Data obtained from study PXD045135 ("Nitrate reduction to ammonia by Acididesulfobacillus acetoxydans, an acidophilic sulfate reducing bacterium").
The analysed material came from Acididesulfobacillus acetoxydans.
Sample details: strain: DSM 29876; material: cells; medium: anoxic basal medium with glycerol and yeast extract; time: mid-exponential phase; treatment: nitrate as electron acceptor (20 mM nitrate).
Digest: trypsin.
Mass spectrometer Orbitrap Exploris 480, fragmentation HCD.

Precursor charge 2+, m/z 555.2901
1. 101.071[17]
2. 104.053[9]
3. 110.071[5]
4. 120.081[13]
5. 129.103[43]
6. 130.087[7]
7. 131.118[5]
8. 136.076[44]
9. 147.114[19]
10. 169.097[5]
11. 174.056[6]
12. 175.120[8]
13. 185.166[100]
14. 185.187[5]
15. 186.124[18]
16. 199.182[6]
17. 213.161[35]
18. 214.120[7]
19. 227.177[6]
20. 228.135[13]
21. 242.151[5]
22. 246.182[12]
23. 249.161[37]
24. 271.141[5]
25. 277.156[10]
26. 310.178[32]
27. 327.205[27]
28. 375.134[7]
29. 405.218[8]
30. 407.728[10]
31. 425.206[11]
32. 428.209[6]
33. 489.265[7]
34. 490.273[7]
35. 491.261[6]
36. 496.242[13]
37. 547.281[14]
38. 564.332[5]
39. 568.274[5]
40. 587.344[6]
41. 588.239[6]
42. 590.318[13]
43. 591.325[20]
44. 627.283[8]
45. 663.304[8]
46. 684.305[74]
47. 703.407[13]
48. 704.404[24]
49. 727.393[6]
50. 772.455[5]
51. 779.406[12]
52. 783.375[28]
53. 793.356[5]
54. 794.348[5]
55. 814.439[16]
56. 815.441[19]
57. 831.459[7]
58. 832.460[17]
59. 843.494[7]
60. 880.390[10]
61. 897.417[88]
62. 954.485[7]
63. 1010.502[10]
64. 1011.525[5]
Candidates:
1. VINVGMADYK | 0.99
Modified residues: none | Mass error: +6.3 ppm | Bonds covered: 9 of 9 | Protein: Probable chemoreceptor glutamine deamidase CheD (cheD, A0A8S0W598) | Species: Acididesulfobacillus acetoxydans | Order taken from the database: none
Fragment assignments:
y1 147.114
y2 310.178
y3 425.206
y4 496.242
y5 627.283
y6 684.305
y7 783.375
y8 897.417
y9 1010.502
b2 213.161
b3 327.205
y1-18 129.103
y1-17 130.087
y8-17 880.390
a2 185.166
internal NV-28 186.124
internal NV 214.120
internal IN 228.135
internal NVG 271.141
internal GMAD 375.134
imm(M) 104.053
imm(Y) 136.076
Probably co-isolated: YLQLTGADVK (2+, m/z 554.31): y2 246.182, b2 277.156, b3 405.218, y6 590.318, y7 703.407, y8 831.459